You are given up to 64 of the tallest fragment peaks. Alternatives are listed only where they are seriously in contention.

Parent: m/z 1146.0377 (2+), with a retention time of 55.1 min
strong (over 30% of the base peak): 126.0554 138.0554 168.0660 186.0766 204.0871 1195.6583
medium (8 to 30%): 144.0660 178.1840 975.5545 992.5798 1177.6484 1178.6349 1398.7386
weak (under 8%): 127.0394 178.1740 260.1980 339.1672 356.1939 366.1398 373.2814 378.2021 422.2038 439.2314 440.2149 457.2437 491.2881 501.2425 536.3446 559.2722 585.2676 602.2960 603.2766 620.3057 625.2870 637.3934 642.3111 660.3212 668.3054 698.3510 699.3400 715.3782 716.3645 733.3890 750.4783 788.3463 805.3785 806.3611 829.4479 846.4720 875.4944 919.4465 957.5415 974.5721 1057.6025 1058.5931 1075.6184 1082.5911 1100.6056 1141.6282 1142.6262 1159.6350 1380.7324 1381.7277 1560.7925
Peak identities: y2 +LK = 260.1980, y3 +L = 373.2814, y4 +Y = 536.3446, y5 +T = 637.3934, y6 +I = 750.4783, b3 +QNI = 356.1939, b4 +T = 457.2437, b5 +Y = 620.3057, b6 +L = 733.3890, b7 +L = 846.4720, b3-NH3 = 339.1672, b4-H2O = 439.2314, b4-NH3 = 440.2149, b5-H2O = 602.2960, b5-NH3 = 603.2766, b6-H2O = 715.3782, b6-NH3 = 716.3645, b7-NH3 = 829.4479, HexNAc fragment = 138.0554, HexNAc fragment = 144.0660, HexNAc-2H2O = 168.0660, HexNAc-H2O = 186.0766, HexNAc = 204.0871, HexHexNAc = 366.1398, Y0 = 992.5798, Y1 = 1195.6583, Y2 = 1398.7386, Y3 = 1560.7925, internal-ITY = 378.2021, internal-ITYL = 491.2881
Potential peptides:
  QN[Glycan:HexNAc4Hex3]ITYLLK (confidence 0.90)
Modified residues: an N-glycan of composition HexNAc4Hex3 on N2; Chemical formula: C96H159N15O48; Share of listed intensity explained: 70%; Bonds covered: 6 of 7; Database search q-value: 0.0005; Order taken from the database: Q1-N2

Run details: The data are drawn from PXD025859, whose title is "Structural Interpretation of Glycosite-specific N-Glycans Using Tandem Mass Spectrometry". The sample: organism: Mus musculus; material: brain; treatment: fucosidase. Digestion was done with trypsin. Tandem mass spectra were obtained on Orbitrap Fusion Lumos by means of HCD fragmentation.